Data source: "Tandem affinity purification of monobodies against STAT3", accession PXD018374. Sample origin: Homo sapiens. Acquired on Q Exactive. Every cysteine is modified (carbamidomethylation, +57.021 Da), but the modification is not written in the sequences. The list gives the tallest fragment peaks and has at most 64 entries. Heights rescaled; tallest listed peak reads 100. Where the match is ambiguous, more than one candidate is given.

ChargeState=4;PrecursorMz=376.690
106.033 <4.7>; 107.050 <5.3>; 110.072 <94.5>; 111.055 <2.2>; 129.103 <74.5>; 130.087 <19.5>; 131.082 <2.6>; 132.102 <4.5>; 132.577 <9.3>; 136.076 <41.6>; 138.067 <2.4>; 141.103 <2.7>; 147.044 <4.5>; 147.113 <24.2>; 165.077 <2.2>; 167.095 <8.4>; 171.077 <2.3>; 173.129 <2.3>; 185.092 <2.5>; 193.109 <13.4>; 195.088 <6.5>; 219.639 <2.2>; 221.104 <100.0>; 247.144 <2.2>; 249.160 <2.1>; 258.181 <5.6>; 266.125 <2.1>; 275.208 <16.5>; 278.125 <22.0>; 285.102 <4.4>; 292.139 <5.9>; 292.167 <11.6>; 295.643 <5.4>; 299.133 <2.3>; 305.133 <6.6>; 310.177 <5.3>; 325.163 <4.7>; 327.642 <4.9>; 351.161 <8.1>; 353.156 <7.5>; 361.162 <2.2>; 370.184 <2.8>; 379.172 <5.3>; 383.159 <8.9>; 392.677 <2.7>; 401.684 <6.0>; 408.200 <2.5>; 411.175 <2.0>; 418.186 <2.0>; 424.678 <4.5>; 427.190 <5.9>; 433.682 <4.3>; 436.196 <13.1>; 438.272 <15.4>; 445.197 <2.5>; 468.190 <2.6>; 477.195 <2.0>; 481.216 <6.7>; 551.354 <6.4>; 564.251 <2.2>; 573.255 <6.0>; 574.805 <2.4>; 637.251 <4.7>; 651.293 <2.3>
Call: HM(+15.99)ASGHQTSLYKK
Reliability: confident, 99%
Elemental formula: C64H102N20O20S | Matched intensity: 71% | Observed mass: 1502.731 Da
Matched peaks:
106.033 <4.7> (?); 107.050 <5.3> (?); 110.072 <94.5> (imm. H); 111.055 <2.2> (?); 129.103 <74.5> (y1-H2O); 130.087 <19.5> (y1-NH3); 131.082 <2.6> (?); 132.102 <4.5> (?); 132.577 <9.3> (?); 136.076 <41.6> (imm. Y); 138.067 <2.4> (?); 141.103 <2.7> (?); 147.044 <4.5> (?); 147.113 <24.2> (y1); 165.077 <2.2> (?); 167.095 <8.4> (?); 171.077 <2.3> (?); 173.129 <2.3> (?); 185.092 <2.5> (?); 193.109 <13.4> (?); 195.088 <6.5> (?); 219.639 <2.2> (y3^2); 221.104 <100.0> (b2-CH4SO); 247.144 <2.2> (?); 249.160 <2.1> (?); 258.181 <5.6> (y2-NH3); 266.125 <2.1> (?); 275.208 <16.5> (y2); 278.125 <22.0> (?); 285.102 <4.4> (b2); 292.139 <5.9> (b3-CH4SO); 292.167 <11.6> (?); 295.643 <5.4> (?); 299.133 <2.3> (?); 305.133 <6.6> (?); 310.177 <5.3> (?); 325.163 <4.7> (?); 327.642 <4.9> (?); 351.161 <8.1> (?); 353.156 <7.5> (ASGH internal); 361.162 <2.2> (?); 370.184 <2.8> (?); 379.172 <5.3> (b4-CH4SO); 383.159 <8.9> (b7^2); 392.677 <2.7> (?); 401.684 <6.0> (?); 408.200 <2.5> (?); 411.175 <2.0> (?); 418.186 <2.0> (?); 424.678 <4.5> (b8-H2O^2); 427.190 <5.9> (?); 433.682 <4.3> (b8^2); 436.196 <13.1> (b5-CH4SO); 438.272 <15.4> (y3); 445.197 <2.5> (?); 468.190 <2.6> (b9-H2O^2); 477.195 <2.0> (b9^2); 481.216 <6.7> (?); 551.354 <6.4> (y4); 564.251 <2.2> (?); 573.255 <6.0> (b6-CH4SO); 574.805 <2.4> (y10^2); 637.251 <4.7> (b6); 651.293 <2.3> (?)